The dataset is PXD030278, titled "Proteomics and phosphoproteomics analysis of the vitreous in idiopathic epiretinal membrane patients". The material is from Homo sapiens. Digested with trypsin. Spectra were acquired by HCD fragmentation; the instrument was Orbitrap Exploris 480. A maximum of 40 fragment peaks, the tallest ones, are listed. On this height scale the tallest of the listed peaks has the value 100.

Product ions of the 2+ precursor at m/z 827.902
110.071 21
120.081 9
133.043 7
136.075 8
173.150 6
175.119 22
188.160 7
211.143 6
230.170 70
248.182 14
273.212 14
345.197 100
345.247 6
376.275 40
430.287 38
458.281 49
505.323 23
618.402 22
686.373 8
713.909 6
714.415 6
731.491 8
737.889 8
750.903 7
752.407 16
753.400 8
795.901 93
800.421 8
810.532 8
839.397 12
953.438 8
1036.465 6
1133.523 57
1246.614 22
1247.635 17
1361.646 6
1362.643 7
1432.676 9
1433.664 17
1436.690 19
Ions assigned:
133.043 → immonium C(cam)
136.075 → immonium Y
175.119 → y1
230.170 → tag ion
345.197 → b1
430.287 → a2
458.281 → b2
686.373 → b4
795.901 → prec-CH4SO^2
800.421 → b5
1036.465 → y8-CH4SO
1133.523 → y9-CH4SO
1246.614 → y10-CH4SO
Best hit: [+229.1629]-DIPMNPM[+15.9949]C[+57.0215]IYR
How sure: 0.65
Could also be: [+229.1629]-DIPM[+15.9949]NPMC[+57.0215]IYR (0.35)
These differ only in where the modification sits.